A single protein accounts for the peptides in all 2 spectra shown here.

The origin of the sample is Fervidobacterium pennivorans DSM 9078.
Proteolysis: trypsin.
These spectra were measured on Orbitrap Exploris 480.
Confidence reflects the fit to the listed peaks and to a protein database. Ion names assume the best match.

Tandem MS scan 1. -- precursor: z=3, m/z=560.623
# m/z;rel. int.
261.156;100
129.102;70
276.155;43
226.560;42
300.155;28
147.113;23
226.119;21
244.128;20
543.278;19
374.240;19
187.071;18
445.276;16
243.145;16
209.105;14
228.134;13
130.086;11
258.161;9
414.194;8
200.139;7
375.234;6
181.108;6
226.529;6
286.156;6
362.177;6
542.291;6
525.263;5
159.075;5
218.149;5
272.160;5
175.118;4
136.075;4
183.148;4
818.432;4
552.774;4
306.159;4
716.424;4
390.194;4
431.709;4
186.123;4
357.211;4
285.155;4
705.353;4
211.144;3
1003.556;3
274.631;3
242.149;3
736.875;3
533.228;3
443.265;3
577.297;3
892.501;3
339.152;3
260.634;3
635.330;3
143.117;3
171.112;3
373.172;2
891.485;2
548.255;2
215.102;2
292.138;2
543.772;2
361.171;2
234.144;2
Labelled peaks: 147.11: y1 +K, 218.15: y2 +A, 577.30: y5 +VEM, 705.35: y6 +Q, 818.43: y7 +L, 1003.56: y9 +GK, 635.33: y11++ +HE, 209.11: b2 +HA, 548.26: b5 +TTH, 274.63: b5++, 339.15: b6++ +E, 431.71: b8++ +GK, 129.10: y1-H2O, 130.09: y1-NH3, 200.14: y2-H2O, 292.14: b3-H2O, 543.28: b10-H2O++, 543.77: b10-NH3++, 181.11: a2
Sequence: HATTHEGKLQVEMAK
Confidence: high, 99%

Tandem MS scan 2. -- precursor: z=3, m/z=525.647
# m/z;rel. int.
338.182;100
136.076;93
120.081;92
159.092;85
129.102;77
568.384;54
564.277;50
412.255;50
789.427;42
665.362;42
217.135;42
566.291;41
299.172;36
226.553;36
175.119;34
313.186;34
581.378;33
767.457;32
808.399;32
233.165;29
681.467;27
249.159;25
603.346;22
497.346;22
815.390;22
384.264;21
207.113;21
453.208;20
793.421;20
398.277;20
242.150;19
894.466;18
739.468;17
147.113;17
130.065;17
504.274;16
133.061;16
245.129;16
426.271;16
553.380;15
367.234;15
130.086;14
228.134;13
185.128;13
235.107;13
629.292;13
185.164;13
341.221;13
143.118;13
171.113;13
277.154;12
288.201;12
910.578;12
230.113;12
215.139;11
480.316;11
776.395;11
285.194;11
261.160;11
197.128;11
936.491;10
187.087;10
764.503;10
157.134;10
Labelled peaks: 175.12: y1 +R, 338.18: y2 +Y, 453.21: y3 +D, 566.29: y4 +L, 665.36: y5 +V, 793.42: y6 +Q, 894.47: y7 +T, 504.27: y8++ +I, 285.19: b3 +KGV, 398.28: b4 +I, 497.35: b5 +V, 568.38: b6 +A, 681.47: b7 +I, 910.58: b9 +TQ, 776.40: y6-NH3, 480.32: b5-NH3, 764.50: b8-H2O, 341.22: internal-QVL, 136.08: Y immonium
Sequence: KGVIVAITQVLDYR
Confidence: high, 99%

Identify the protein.
GTPase HflX (hflX, H9UAF7).

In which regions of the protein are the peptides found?
KGVIVAITQVLDYR (7-20), HATTHEGKLQVEMAK (112-126).

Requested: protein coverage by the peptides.
Of 423 residues, they cover 29 (7%).